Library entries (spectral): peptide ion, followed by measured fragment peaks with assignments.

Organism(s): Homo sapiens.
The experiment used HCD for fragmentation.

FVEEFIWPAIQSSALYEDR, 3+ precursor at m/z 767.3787
2118.684 0.090
2068.419 0.111
1349.661 0.255 <y12>
1252.609 0.241 <y11>
1230.206 0.084
1181.577 0.311 <y10>
1080.507 0.302
1079.504 0.100
1068.497 0.606 <y9>
1051.474 0.147 <y9-NH3>
1050.495 0.268 <y9-H2O>
965.478 0.435
964.470 0.373
951.455 0.111 <b7>
946.498 0.129
940.440 1.000 <y8>
853.404 0.604 <y7>
780.353 0.082
765.377 0.244 <b6>
748.385 0.079
747.398 0.119
697.325 0.070
695.334 0.613 <y5>
652.296 0.272 <b5>
624.305 0.131 <a5>
606.282 0.086
583.263 0.096
582.248 0.579 <y4>
573.296 0.092
563.282 0.117
520.234 0.073
505.230 0.253 <b4>
477.297 0.072
450.199 0.101
419.186 0.099 <y3>
413.166 0.086
410.238 0.149 <internal PAIQ>
406.159 0.275 <internal EEF>
388.148 0.107 <internal EEF-H2O>
376.187 0.107 <b3>
370.979 0.059
358.162 0.090 <internal VEE>
355.179 0.060
338.207 0.280
334.155 0.097
332.161 0.090
328.186 0.085
319.160 0.075
310.151 0.054
303.551 0.064
298.139 0.083
294.179 0.064
290.145 0.445 <y2>
282.181 0.252 <internal PAI>
261.158 0.147 <internal FI>
259.090 0.066 <internal EE>
250.322 0.056
249.158 0.068
249.123 0.077
247.144 0.313 <b2>
243.133 0.136
242.150 0.108 <internal IQ>
235.108 0.060
233.166 0.063 <internal FI-CO>
229.119 0.085 <internal VE>
228.133 0.062
227.101 0.068
226.120 0.063
225.123 0.389
219.148 0.594 <a2>
215.138 0.055
213.087 0.072
201.123 0.317 <internal VE-CO>
201.086 0.066
199.072 0.067
198.087 0.064
197.127 0.082
187.144 0.090
185.128 0.065 <internal AI>
185.091 0.068
175.118 0.604 <y1>
173.128 0.303
170.060 0.065
169.109 0.052
169.097 0.561 <internal PA>
159.091 0.434 <Imm-W>
159.079 0.054
How sure: firm, 99%